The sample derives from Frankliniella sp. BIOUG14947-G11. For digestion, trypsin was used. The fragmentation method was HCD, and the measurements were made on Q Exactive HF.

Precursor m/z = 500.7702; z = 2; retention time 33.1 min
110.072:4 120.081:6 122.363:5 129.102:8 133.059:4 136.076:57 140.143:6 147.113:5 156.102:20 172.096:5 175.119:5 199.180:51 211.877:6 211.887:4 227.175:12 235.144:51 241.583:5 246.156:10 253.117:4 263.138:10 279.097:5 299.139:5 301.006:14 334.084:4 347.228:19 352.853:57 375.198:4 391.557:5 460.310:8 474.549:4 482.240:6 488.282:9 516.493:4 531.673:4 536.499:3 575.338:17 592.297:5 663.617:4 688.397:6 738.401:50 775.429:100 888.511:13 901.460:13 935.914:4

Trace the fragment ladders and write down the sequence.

Neutral precursor mass: 999.526 Da, from m/z 500.7702 at charge 2+.

Take water plus a proton (19.018) as the start and read the y series from the C-terminus:
y1 147.113: +128.095 = K
y(n) 347.228: +200.115 = possibly L/I + S, or T + V
y(n) 460.310: +113.082 = L/I
y(n) 575.338: +115.028 = D
y(n) 738.401: +163.063 = Y
y(n) 901.460: +163.059 = Y
From the last y ion to the intact peptide (MH+): 99.07 = V

Result: VYYDL<gap 200.115>K, incomplete where a mass is shown. Any L could be I.

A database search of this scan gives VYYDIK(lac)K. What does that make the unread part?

Gap 200.115 -> K(lac) (200.116)
Its calculated mass is 999.528 Da, and the precursor gives 999.526.

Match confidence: strong
Ions assigned: y1 at 147.113, y2 at 347.228, y3 at 460.310, y4 at 575.338, y5 at 738.401, y6 at 901.460, b2 at 263.138, y1-H2O at 129.102, a2 at 235.144, YDIK(lac) internal at 592.297, imm(Y) at 136.076